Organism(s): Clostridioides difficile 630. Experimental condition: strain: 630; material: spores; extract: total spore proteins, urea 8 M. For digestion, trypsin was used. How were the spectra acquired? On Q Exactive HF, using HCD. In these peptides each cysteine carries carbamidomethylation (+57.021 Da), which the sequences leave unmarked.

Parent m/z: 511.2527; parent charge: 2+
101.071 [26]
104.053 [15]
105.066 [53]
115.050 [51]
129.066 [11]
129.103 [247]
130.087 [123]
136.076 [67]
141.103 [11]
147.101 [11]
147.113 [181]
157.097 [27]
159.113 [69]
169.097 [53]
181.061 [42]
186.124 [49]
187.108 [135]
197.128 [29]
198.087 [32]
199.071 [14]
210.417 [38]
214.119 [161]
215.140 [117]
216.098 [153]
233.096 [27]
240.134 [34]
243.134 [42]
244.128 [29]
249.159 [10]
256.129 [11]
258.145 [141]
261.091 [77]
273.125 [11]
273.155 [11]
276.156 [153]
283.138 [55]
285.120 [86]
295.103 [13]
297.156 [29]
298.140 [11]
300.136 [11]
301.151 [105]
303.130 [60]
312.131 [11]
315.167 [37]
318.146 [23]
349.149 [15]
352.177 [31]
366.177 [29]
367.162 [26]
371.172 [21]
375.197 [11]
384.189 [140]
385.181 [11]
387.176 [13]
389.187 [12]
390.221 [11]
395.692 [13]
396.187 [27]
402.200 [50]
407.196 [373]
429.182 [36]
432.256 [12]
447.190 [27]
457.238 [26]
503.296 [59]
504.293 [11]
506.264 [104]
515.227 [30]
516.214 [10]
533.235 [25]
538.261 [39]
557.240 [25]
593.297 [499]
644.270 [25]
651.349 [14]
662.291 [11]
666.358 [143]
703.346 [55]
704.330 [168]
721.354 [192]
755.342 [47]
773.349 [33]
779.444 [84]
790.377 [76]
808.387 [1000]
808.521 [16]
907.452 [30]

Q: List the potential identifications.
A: GGVSQSVMEK (99%)

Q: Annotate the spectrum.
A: 808.39 y7+ | 593.30 y5+ | 407.20 y3+ | 129.10 y1-H2O+ | 721.35 y6+ | 147.11 y1+ | 704.33 y6-NH3+ | 214.12 b3+ | 216.10 int SQ | 276.16 y2+ | 258.15 y2-H2O+ | 187.11 int VS | 130.09 y1-NH3+ | 301.15 b4+ | 506.26 y4+ | 285.12 int SQS-H2O | 261.09 int ME | 790.38 y7-H2O+ | 159.11 int VS-CO | 303.13 int SQS | 283.14 b4-H2O+ | 703.35 y6-H2O+ | 169.10 int VS-H2O | 115.05 b2+ | 402.20 int VSQS | 186.12 a3+ | 315.17 int VSQ | 198.09 int SQ-H2O | 352.18 y6-H2O++ | 907.45 y8+ | 244.13 int GVS | 297.16 y5++ | 157.10 int GV | 233.10 int ME-CO | 447.19 int SVME | 396.19 y7-NH3++ | 101.07 imm(Q) | 318.15 int SVM | 104.05 imm(M) | 395.69 y7-H2O++ | 389.19 y3-H2O+ | 273.16 a4+ | 300.14 int SVM-H2O

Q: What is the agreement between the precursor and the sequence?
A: -0.1 ppm, based on a calculated m/z of 511.2528.

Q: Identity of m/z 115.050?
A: m/z 115.050 represents b2+, namely the first 2 residues (GG), charge 1+.

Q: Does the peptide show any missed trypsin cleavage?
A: It has none.

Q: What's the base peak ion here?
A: m/z 808.387: y7+, the last 7 residues (SQSVMEK), charge 1+.